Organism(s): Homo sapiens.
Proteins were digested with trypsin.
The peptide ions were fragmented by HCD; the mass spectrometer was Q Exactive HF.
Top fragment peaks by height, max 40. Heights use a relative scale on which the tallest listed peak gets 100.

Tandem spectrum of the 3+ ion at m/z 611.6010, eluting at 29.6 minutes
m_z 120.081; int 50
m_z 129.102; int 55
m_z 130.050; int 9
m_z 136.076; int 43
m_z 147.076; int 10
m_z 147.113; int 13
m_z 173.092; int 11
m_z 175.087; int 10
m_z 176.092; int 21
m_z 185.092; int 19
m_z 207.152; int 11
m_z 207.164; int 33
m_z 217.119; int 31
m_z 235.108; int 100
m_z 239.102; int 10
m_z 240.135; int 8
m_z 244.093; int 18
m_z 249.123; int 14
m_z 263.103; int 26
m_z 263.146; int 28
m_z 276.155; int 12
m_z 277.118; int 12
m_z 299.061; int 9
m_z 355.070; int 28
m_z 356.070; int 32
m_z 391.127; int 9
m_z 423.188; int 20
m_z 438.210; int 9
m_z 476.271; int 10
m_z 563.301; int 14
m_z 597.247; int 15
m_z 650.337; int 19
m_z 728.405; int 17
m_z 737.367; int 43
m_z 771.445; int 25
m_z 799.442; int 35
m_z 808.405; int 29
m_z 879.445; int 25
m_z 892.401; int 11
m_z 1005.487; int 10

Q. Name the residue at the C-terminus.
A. Lysine, i.e. K.

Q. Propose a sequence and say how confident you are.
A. DFENEM[Oxidation]ATAASSSSLEK
Certainty: 99%

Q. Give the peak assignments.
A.
- a2, 235.11
- y1-H2O, 129.10
- F immonium, 120.08
- y7, 737.37
- y8, 808.41
- b2, 263.10
- y9, 879.45
- y6, 650.34
- y5, 563.30
- y1, 147.11
- y2, 276.16
- y4, 476.27
- int NEM[Oxidation], 391.13

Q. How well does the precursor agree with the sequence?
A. With a calculated m/z of 611.6000, the error comes to +1.6 ppm.

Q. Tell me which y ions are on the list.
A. y1, y2, y4, y5, y6, y7, y8 and y9.

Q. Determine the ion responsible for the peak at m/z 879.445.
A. The signal at m/z 879.445 corresponds to y9, namely the last 9 residues (AASSSSLEK), charge 1+.